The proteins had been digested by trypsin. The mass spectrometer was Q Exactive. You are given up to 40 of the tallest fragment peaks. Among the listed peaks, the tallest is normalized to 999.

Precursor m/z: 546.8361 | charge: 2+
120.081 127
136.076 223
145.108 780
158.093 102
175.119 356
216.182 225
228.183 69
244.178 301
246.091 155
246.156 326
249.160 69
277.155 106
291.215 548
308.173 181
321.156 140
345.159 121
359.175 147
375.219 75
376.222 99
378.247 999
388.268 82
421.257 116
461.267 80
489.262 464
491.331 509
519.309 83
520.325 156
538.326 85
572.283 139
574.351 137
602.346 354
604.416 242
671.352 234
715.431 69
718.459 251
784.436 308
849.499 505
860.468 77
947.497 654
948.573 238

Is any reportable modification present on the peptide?
Yes, the peptide bears an iTRAQ 4-plex tag on the N-terminus and an iTRAQ 4-plex tag on K7.

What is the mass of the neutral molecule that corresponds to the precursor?
The expression (m/z − 1.00728) × 2 evaluates to 1091.658 Da.

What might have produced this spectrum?
[iTRAQ4plex]-VMNLISK[iTRAQ4plex]
Estimated confidence: 99%

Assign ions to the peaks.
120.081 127 none
136.076 223 none
145.108 780 cleaved tag
158.093 102 none
175.119 356 none
216.182 225 a1
228.183 69 none
244.178 301 b1
246.091 155 internal-MN
246.156 326 none
249.160 69 none
277.155 106 none
291.215 548 y1
308.173 181 none
321.156 140 none
345.159 121 none
359.175 147 internal-MNL
375.219 75 b2
376.222 99 none
378.247 999 y2
388.268 82 none
421.257 116 none
461.267 80 a3
489.262 464 b3
491.331 509 y3
519.309 83 none
520.325 156 none
538.326 85 precursor-17^2+
572.283 139 none
574.351 137 a4
602.346 354 b4
604.416 242 y4
671.352 234 none
715.431 69 b5
718.459 251 y5
784.436 308 none
849.499 505 y6
860.468 77 none
947.497 654 none
948.573 238 none